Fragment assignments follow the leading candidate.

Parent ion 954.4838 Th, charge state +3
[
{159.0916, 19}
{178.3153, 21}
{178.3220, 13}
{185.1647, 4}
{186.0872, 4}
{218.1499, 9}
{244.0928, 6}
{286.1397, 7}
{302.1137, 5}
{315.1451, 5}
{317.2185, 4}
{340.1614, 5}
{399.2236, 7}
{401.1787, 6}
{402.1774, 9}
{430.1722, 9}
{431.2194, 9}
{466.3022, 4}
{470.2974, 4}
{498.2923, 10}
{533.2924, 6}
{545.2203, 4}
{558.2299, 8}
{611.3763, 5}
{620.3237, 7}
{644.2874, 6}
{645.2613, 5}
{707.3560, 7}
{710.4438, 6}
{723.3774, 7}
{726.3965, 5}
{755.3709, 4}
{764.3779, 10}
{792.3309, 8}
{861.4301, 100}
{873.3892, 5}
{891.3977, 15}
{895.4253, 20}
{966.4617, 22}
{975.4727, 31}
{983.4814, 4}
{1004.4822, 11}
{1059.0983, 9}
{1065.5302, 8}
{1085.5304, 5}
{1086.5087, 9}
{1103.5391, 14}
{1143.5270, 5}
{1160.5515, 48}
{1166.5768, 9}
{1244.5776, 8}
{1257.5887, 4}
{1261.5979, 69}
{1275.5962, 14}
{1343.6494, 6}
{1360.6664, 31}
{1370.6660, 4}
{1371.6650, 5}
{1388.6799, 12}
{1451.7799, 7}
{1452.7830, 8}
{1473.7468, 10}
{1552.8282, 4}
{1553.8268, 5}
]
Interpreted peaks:
- 218.1499: y2 +AK
- 317.2185: y3 +V
- 533.2924: y5 +SE
- 620.3237: y6 +S
- 707.3560: y7 +S
- 764.3779: y8 +G
- 861.4301: y9 +P
- 431.2194: y9^2
- 975.4727: y10 +N
- 1160.5515: y12 +GQ
- 1261.5979: y13 +T
- 1360.6664: y14 +V
- 1473.7468: y15 +L
- 244.0928: b3 +GAD
- 430.1722: b4 +W
- 558.2299: b5 +Q
- 645.2613: b6 +S
- 792.3309: b7 +F
- 891.3977: b8 +V
- 1004.4822: b9 +L
- 1275.5962: b12 +VDG
- 1388.6799: b13 +L
- 1143.5270: y12-17
- 1244.5776: y13-17
- 1343.6494: y14-17
- 873.3892: b8-18
- 1085.5304: b10-18
- 1257.5887: b12-18
- 1370.6660: b13-18
- 1371.6650: b13-17
- 402.1774: a4
- 186.0872: internal-GQ
- 286.1397: internal-DGL
- 302.1137: internal-DW
- 315.1451: internal-WQ
- 340.1614: internal-QNP
- 399.2236: internal-DGLL
- 401.1787: internal-TGQN
- 545.2203: internal-PGSSSE
- 159.0916: imm W
Top hit: GADWQSFVLVDGLLVTGQNPGSSSEVAK
Reliability: weak, 50%
Not ruled out: GADWQSFVIVDGLLVTGQNPGSSSEVAK (weak, 50%)
The sequence fits with Ile and with Leu.

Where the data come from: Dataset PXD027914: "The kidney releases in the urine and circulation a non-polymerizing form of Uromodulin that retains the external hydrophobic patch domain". Conditions of this sample: organism: Homo sapiens; method: Orbitrap Fusion Lumos, trypsin digest, EThcD. The digestion used trypsin. Fragmentation = HCD.